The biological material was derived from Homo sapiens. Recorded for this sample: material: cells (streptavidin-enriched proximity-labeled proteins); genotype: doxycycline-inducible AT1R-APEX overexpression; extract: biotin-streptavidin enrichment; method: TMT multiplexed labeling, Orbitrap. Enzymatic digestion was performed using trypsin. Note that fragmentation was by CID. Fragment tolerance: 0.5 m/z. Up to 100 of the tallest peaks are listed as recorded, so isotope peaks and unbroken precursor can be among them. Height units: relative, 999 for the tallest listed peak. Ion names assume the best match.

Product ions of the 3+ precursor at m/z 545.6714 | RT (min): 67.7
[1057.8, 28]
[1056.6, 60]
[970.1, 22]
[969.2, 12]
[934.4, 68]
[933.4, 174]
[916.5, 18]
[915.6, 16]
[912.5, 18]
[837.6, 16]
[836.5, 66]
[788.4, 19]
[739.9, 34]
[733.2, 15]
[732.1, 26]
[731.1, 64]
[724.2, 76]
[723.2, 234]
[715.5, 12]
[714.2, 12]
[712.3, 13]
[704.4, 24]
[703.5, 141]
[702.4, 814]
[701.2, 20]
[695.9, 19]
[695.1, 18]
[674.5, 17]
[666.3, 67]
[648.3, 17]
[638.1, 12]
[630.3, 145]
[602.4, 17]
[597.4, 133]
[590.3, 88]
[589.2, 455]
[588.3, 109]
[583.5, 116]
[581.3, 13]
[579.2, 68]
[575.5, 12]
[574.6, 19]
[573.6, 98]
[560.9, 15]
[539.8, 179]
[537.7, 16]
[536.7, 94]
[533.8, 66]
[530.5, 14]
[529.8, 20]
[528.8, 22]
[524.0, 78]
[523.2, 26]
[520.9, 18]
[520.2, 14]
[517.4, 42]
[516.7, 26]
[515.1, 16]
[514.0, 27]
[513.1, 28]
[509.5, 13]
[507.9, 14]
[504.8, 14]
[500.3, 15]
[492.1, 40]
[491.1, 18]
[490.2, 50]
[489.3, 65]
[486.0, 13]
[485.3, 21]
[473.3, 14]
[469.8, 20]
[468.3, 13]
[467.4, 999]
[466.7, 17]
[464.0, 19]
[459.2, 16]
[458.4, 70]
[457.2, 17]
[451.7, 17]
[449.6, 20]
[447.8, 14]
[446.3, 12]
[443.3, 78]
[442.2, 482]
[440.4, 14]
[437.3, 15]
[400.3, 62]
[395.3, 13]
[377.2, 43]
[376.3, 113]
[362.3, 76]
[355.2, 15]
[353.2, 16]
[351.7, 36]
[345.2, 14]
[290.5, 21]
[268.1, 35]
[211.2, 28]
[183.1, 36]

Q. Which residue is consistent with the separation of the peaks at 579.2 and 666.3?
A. Here the gap is 87.1, a match for serine (S) with its residue mass of 87.0.

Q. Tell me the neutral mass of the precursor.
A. (m/z − 1.00728) × 3 = 1633.992 Da.

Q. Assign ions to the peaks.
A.
y4: 442.2
y5: 579.2
y6: 666.3
y7: 723.2
y7^2: 362.3
y8: 836.5
y9: 933.4
y9^2: 467.4
y11^2: 573.6
y12^2: 630.3
b3: 589.2
b4: 702.4
b7^2: 485.3
b8: 1056.6
b8^2: 528.8
b9^2: 597.4
b12^2: 731.1
b9-H2O^2: 588.3
precursor-H2O^3: 539.8
y4 13C: 443.3
b3 13C: 590.3
b4 13C: 703.5
y7 13C: 724.2
y8 13C: 837.6
y9 13C: 934.4

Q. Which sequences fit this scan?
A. [+229.1629]-FLVIPLGSHPVAR (0.99)

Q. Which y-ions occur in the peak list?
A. y4, y5, y6, y7, y8, y9, y11 and y12.

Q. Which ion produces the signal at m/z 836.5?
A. It is y8 at m/z 836.5: the last 8 residues (LGSHPVAR), charge 1+.

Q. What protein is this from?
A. Phosphofurin acidic cluster sorting protein 2 (PACS2, Q86VP3), residues 584 to 596.

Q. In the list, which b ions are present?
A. b3, b4, b7, b8, b9 and b12.